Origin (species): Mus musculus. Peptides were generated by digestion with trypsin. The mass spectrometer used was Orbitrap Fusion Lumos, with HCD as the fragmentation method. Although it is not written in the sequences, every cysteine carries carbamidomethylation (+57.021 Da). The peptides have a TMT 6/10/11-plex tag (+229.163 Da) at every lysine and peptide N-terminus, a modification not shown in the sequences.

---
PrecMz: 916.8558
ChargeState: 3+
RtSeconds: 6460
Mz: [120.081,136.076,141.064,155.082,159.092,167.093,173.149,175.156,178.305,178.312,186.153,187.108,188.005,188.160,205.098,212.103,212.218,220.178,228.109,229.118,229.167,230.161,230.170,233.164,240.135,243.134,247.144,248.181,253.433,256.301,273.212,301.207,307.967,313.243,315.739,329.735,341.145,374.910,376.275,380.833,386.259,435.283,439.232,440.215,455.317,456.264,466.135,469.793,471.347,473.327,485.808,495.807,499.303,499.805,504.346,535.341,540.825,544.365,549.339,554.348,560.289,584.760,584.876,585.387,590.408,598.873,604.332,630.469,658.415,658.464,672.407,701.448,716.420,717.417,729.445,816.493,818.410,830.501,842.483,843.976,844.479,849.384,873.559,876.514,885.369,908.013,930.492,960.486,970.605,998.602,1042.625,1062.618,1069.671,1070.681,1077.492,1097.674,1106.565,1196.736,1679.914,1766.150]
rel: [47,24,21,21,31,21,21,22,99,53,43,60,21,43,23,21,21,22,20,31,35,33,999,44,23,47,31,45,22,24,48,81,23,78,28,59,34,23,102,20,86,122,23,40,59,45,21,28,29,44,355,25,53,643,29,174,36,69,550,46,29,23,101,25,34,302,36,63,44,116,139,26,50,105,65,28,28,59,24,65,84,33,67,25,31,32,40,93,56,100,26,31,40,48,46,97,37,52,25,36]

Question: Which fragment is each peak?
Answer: 187.108 is y2 | 544.365 is y3 | 1062.618 is y8 | 301.207 is b1 | 658.464 is b2 | 329.735 is b2++ | 435.283 is b4++ | 998.602 is b5 | 499.805 is b5++ | 1097.674 is b6 | 549.339 is b6++ | 1196.736 is b7 | 598.873 is b7++ | 672.407 is b8++ | 843.976 is b11++ | 540.825 is b6-NH3++ | 273.212 is a1 | 630.469 is a2 | 970.605 is a5 | 1069.671 is a6 | 341.145 is internal PNE | 440.215 is internal PNEV | 120.081 is imm. F | 230.170 is whole tag | 844.479 is b11++ M+1 | 1070.681 is a6 M+1

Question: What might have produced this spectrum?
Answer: {"AKPNEVVFLDDFGSNLKPA": 0.99}

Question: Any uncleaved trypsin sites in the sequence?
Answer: It has none.